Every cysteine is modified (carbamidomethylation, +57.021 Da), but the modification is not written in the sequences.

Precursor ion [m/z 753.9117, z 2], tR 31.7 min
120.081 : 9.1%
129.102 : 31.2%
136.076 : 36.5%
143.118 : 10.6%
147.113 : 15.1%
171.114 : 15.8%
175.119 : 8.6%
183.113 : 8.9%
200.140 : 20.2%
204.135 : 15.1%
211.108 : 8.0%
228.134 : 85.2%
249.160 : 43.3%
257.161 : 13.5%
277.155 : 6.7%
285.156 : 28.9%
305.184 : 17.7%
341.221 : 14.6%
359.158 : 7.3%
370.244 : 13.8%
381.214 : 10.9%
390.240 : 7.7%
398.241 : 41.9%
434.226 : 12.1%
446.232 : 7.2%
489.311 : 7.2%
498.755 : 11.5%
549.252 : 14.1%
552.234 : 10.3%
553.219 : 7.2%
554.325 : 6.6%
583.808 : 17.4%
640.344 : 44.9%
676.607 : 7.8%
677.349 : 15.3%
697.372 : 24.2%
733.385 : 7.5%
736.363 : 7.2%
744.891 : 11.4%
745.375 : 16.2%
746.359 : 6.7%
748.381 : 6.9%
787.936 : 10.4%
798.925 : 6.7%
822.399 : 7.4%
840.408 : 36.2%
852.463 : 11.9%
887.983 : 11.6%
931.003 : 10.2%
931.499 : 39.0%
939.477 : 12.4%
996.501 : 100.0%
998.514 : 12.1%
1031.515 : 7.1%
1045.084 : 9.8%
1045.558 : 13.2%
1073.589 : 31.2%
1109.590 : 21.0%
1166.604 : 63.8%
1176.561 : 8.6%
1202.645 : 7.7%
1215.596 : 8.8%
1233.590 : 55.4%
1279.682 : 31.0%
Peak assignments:
129.102 y1-H2O
136.076 immonium Y
143.118 internal LG-CO
147.113 y1
171.114 internal LG
200.140 a2
204.135 y2
211.108 b2-NH3
228.134 b2
285.156 internal NLG
305.184 y3
341.221 b3
370.244 a4
381.214 b4-NH3
398.241 b4
434.226 y4
498.755 y9 2+
549.252 y5
583.808 y11 2+
640.344 y12 2+
677.349 y6
697.372 y13 2+
822.399 y7-H2O
840.408 y7
939.477 y8
996.501 y9
1109.590 y10
1166.604 y11
1202.645 b11
1279.682 y12
Matches:
#1 INLGIGVYKDETGK: 99%
Molecular formula: C67H111N17O22 | Monoisotopic mass: 1505.8090 Da | Mass error: -0.1 ppm | Matched intensity: 64% | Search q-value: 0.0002

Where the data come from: The proteins underwent trypsin digestion. Setup: LTQ Orbitrap Elite, HCD.